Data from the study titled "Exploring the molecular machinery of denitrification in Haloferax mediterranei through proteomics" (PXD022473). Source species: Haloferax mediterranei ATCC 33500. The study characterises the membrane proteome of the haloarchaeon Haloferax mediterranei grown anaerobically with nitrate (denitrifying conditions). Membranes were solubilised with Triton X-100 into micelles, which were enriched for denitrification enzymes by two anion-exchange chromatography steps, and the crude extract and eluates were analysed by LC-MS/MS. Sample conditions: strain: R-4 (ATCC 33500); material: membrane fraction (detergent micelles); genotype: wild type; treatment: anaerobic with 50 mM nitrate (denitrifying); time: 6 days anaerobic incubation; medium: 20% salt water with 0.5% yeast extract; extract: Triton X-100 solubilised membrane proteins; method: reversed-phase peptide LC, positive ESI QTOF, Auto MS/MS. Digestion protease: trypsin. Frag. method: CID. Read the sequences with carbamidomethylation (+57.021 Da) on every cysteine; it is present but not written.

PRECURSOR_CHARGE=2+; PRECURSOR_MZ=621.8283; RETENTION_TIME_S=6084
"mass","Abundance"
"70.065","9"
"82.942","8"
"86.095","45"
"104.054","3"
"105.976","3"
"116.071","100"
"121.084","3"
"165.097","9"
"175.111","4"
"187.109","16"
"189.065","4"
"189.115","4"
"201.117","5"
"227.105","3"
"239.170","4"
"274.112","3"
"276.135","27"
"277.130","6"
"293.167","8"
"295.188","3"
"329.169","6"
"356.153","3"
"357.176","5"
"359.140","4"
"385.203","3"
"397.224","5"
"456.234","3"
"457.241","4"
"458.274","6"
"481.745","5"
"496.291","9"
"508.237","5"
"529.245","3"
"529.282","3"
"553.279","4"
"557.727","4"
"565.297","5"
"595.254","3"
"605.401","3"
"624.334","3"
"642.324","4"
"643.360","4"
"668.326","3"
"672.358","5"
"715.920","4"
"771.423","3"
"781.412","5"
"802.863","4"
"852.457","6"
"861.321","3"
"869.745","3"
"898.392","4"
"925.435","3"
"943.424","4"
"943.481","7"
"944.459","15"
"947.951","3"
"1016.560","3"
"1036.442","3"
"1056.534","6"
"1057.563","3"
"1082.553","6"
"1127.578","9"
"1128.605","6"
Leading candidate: FQPIWVGDLAP
Probability correct: 99%
Share of listed intensity explained: 54% | Cleavages seen: 6 of 10 | Taxon: Haloferax mediterranei | Precursor neutral mass: 1241.642 Da
Annotated peaks:
ion	m/z
y1	116.071
imm(L/I)	86.095
b2	276.135
y2	187.109
b10	1127.578
imm(P)	70.065
internal-PIWV	496.291
b8	943.481
b9	1056.534
y8-18	852.457
b5	672.358
internal-PIW	397.224
internal-GDLA	357.176
b6	771.423